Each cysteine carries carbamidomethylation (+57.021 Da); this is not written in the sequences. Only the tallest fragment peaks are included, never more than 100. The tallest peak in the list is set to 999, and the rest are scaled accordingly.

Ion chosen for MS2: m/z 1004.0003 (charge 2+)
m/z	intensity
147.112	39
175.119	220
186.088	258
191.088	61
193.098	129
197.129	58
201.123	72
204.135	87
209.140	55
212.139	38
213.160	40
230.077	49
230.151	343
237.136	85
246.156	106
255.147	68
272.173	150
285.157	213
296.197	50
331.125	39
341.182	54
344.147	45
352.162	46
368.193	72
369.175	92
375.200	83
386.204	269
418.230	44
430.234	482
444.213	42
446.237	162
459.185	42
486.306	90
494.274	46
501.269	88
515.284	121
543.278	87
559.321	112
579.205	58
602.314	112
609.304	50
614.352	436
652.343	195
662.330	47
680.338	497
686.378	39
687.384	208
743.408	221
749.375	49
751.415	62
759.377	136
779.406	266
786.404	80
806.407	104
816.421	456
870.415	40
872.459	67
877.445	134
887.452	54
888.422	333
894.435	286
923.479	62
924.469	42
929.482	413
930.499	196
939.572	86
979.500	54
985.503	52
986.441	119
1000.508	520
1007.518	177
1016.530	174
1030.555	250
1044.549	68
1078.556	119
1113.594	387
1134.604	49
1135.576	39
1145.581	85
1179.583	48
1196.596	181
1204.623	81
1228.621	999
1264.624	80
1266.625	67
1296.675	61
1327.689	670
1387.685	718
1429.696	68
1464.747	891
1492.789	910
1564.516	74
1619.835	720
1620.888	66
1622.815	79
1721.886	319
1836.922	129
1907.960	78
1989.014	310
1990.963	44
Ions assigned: 175.12 is y1 +R, 272.17 is y2 +P, 486.31 is y4 +TL, 743.41 is y7 +GAE, 1000.51 is y10 +AGE, 1113.59 is y11 +I, 1228.62 is y12 +D, 1327.69 is y13 +V, 1464.75 is y14 +H, 1721.89 is y17 +SGL, 1836.92 is y18 +D, 1907.96 is y19 +A, 543.28 is b6, 680.34 is b7 +H, 779.41 is b8 +V, 894.44 is b9 +D, 1007.52 is b10 +I, 1078.56 is b11 +A, 1135.58 is b12 +G, 1264.62 is b13 +E, 255.15 is y2-NH3, 662.33 is b7-H2O, 515.28 is a6, 652.34 is a7, 751.42 is a8, 331.13 is internal ADSG, 352.16 is internal HVD
Candidates: {"VADSGLHVDIAGEGAETLPR": 0.90}
Molecular formula: C85H139N25O31; Calculated mass: 2006.0069 Da; Precursor error: -10.4 ppm; Bonds covered: 14 of 19; Source protein: Homoserine kinase (thrB, A0ABY3Z0C1); Taxon: Streptomyces rimosus; Observed mass: 2005.986 Da; Order not fixed by the main ion series: S4-L6, G14-E16, T17-L18

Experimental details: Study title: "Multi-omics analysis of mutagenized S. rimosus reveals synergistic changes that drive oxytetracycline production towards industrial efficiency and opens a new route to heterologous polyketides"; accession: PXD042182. The sample analysed here came from Streptomyces rimosus subsp. rimosus. Sample conditions: material: cells. The protease used was trypsin. Run on Q Exactive HF. Peaks come from MaxQuant's processed lists, in which most multiply charged fragments are given as 1+.